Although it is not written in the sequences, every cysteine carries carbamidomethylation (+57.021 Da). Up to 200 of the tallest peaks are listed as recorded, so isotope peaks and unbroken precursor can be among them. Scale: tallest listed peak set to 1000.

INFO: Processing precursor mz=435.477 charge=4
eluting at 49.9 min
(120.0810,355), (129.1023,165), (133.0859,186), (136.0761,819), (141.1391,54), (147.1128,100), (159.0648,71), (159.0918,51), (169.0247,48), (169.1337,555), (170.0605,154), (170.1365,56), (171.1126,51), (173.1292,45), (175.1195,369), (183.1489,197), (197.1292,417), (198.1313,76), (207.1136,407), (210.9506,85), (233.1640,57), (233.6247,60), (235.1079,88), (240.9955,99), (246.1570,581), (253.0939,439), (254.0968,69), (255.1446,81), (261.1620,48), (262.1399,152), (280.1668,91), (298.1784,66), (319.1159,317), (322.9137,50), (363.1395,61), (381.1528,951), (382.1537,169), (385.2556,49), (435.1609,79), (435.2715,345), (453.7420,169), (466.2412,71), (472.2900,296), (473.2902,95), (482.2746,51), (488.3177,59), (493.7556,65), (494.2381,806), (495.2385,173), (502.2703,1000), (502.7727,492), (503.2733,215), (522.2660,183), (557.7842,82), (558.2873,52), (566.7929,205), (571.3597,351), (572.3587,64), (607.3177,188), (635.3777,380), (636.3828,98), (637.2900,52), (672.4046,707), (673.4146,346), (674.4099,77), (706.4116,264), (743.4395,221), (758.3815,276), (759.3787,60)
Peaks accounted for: 120.0810: immonium F, 175.1195: y1, 246.1570: y2, 253.0939: b2, 254.0968: b2 iso1, 363.1395: b3-H2O, 381.1528: b3, 382.1537: b3 iso1, 453.7420: y7²⁺, 466.2412: a4, 482.2746: int(PIRD), 493.7556: y8-NH3²⁺, 494.2381: b4, 495.2385: b4 iso1, 502.2703: y8²⁺, 502.7727: y8²⁺ iso1, 503.2733: y8²⁺ iso2, 522.2660: y4, 557.7842: y9-H2O²⁺, 558.2873: y9-H2O²⁺ iso1, 566.7929: y9²⁺, 607.3177: b5, 637.2900: y5, 758.3815: int(PIRDFE), 759.3787: int(PIRDFE) iso1
Putative peptide: DHQLLEPIRDFEAR
Estimated confidence: 99%
Modified residues: none
Formula: C76H119N23O24
Calculated mass: 1737.8798 Da
Share of listed intensity explained: 47%
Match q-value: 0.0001
From protein: Tripartite motif-containing protein 29 (TRIM29, Q14134)
Taxon: Homo sapiens

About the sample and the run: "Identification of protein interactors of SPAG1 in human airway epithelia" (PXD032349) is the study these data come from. Biological source: Homo sapiens. The digest was prepared with trypsin. MS2 spectra: HCD, acquired on Q Exactive HF.